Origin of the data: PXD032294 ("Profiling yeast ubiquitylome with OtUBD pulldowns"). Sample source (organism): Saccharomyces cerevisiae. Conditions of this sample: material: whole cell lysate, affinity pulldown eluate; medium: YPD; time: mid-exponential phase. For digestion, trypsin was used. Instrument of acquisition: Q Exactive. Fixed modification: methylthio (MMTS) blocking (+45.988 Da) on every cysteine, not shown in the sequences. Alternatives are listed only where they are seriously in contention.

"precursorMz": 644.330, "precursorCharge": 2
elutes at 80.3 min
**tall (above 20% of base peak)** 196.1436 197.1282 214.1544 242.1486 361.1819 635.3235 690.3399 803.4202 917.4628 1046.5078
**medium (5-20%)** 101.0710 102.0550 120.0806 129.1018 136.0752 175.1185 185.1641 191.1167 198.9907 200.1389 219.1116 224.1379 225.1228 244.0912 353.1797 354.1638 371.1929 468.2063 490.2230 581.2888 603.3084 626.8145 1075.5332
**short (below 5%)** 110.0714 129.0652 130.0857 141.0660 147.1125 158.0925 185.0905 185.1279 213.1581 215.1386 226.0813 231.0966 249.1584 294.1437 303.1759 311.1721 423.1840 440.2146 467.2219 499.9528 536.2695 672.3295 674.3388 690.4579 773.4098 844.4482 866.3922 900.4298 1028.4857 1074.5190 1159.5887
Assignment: QLENISLEGER (0.99)
Chemical formula: C53H90N16O21
Share of listed intensity explained: 70%
Bond coverage: 9 of 10
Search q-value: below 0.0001
Protein's organism: Saccharomyces cerevisiae
Residues the ladder does not order: G9-E10
Marked peaks: 101.07 a1, 102.06 imm(E), 158.09 y1-NH3, 175.12 y1, 214.15 a2, 224.14 b2-H2O, 225.12 b2-NH3, 226.08 int EN-H2O, 242.15 b2, 244.09 int EN, 353.18 b3-H2O, 354.16 b3-NH3, 361.18 y3, 371.19 b3, 467.22 b4-H2O, 468.21 b4-NH3, 490.22 y4, 581.29 b5-NH3, 603.31 y5, 635.32 prec-H2O++, 672.33 y6-H2O, 690.34 y6, 803.42 y7, 900.43 y8-NH3, 917.46 y8, 1028.49 y9-H2O, 1046.51 y9, 1159.59 y10